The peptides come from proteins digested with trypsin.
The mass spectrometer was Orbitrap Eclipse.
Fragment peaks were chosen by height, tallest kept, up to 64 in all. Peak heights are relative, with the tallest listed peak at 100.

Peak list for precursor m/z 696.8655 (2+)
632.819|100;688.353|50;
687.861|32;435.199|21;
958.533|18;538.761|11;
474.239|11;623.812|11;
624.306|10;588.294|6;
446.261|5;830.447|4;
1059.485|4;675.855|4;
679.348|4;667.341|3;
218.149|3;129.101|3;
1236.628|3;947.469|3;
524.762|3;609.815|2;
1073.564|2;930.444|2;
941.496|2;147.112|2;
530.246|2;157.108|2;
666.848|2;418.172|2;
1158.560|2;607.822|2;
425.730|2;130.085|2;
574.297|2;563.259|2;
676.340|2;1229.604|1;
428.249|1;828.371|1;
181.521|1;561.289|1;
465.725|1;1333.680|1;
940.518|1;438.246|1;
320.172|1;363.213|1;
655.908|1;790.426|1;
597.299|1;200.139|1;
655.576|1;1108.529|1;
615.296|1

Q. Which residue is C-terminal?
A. Lysine, i.e. K.

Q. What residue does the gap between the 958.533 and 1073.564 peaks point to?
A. Subtraction gives 115.031, which matches the residue mass of aspartate (D) (115.027).

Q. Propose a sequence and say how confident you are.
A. {"RYDQLRDEVAK": 0.99}

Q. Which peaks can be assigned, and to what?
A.
y(1)-H2O	129.101
y(1)-NH3	130.085
y(1)	147.112
y(2)-H2O	200.139
y(2)	218.149
b(2)	320.172
b(3)-NH3	418.172
y(4)-H2O	428.249
b(3)	435.199
y(4)	446.261
b(7)-NH3++	465.725
b(7)++	474.239
b(8)-NH3++	530.246
b(8)++	538.761
y(5)	561.289
b(4)	563.259
b(9)++	588.294
y(10)-H2O++	609.815
b(10)-NH3++	615.296
b(10)++	623.812
b(5)	676.340
precursor-H2O++	687.861
precursor-NH3++	688.353
b(7)-NH3	930.444
y(8)-H2O	940.518
b(7)	947.469
y(8)	958.533
b(8)-NH3	1059.485
y(9)	1073.564
b(9)-NH3	1158.560
y(10)	1236.628

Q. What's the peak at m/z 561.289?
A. The peak at m/z 561.289 belongs to y(5), i.e. the last 5 residues (DEVAK), charge 1+.

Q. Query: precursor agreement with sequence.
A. The m/z should be 696.8651 in theory, so the error is +0.5 ppm.